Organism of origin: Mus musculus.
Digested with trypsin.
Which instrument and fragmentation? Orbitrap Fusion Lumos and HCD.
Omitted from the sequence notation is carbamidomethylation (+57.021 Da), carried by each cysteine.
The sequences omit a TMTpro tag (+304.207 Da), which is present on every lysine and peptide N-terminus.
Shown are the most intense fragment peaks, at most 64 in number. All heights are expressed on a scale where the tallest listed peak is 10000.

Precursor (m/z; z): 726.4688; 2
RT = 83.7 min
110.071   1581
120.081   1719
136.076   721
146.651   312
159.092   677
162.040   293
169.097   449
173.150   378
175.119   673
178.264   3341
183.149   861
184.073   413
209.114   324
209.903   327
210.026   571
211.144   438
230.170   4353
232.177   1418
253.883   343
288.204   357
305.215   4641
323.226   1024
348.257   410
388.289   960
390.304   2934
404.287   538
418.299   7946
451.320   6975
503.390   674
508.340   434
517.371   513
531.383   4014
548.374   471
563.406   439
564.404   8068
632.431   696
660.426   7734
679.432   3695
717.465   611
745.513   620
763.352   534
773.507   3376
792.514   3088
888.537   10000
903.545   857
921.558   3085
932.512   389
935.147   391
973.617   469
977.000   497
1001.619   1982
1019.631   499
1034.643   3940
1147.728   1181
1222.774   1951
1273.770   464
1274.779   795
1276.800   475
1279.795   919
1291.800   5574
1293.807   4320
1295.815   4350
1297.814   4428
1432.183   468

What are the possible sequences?
1. LLEIDLK: 0.99

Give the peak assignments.
* 305.215 = tag ion
* 390.304 = a_1
* 418.299 = b_1
* 451.320 = y_1
* 503.390 = a_2
* 531.383 = b_2
* 564.404 = y_2
* 632.431 = a_3
* 660.426 = b_3
* 679.432 = y_3
* 717.465 = p-H2O++
* 745.513 = a_4
* 773.507 = b_4
* 792.514 = y_4
* 888.537 = b_5
* 903.545 = y_5-H2O
* 921.558 = y_5
* 1001.619 = b_6
* 1034.643 = y_6

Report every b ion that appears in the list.
b1, b2, b3, b4, b5 and b6.

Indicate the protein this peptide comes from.
Serine/arginine-rich splicing factor 6 (Srsf6, Q3TWW8), residues 28 to 34.

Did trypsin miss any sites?
No site was missed.

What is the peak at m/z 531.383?
At m/z 531.383 the ion is b_2, which denotes the first 2 residues (LL), charge 1+.